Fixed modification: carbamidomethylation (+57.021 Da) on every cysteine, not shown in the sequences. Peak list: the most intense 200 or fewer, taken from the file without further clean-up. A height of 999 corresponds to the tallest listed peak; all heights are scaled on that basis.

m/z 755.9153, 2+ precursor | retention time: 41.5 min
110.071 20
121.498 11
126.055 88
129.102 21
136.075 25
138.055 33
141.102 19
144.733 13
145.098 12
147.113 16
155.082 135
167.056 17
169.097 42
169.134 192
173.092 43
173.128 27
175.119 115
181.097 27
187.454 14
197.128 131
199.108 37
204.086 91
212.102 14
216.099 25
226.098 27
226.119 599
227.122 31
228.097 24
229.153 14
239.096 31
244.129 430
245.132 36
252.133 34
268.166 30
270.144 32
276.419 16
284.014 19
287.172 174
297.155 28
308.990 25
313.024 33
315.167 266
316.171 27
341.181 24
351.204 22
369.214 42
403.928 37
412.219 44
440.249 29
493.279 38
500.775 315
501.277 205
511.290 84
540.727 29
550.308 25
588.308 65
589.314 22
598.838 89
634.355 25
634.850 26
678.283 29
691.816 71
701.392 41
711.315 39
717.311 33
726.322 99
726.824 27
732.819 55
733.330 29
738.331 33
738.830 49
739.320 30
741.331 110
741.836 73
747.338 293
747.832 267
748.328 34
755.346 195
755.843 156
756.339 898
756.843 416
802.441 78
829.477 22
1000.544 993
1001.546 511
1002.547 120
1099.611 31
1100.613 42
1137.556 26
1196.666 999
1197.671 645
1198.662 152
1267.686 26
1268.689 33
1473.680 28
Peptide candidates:
1. ATAAPVPTTLAQVDR (confidence 0.99)
Modifications: none; Bond coverage: 9 of 14; Protein: CCR4-NOT transcription complex subunit 9 (CNOT9, Q92600); Position in protein: 5-19; Measured neutral mass: 1509.816 Da; Order taken from the database: A1-T2, P7-T8, A11-D14
Assignments: 175.119 y(1); 588.308 y(5); 701.392 y(6); 802.441 y(7); 1000.544 y(9); 500.775 y(9)++; 1099.611 y(10); 550.308 y(10)++; 1196.666 y(11); 598.838 y(11)++; 634.355 y(12)++; 173.092 b(2); 244.129 b(3); 315.167 b(4); 412.219 b(5); 511.290 b(6); 155.082 b(2)-H2O; 226.119 b(3)-H2O; 297.155 b(4)-H2O; 493.279 b(6)-H2O; 145.098 a(2); 287.172 a(4); 141.102 internal AP-CO; 169.097 internal AP; 169.134 internal PV-CO; 181.097 internal PT-H2O; 197.128 internal PV; 199.108 internal PT; 268.166 internal APV; 341.181 internal TAAP; 227.122 b(3)-H2O M+1; 245.132 b(3) M+1; 316.171 b(4) M+1; 501.277 y(9)++ M+1; 589.314 y(5) M+1; 1001.546 y(9) M+1; 1002.547 y(9) M+2; 1100.613 y(10) M+1; 1197.671 y(11) M+1

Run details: Species: Homo sapiens. Precursor fragmentation: HCD.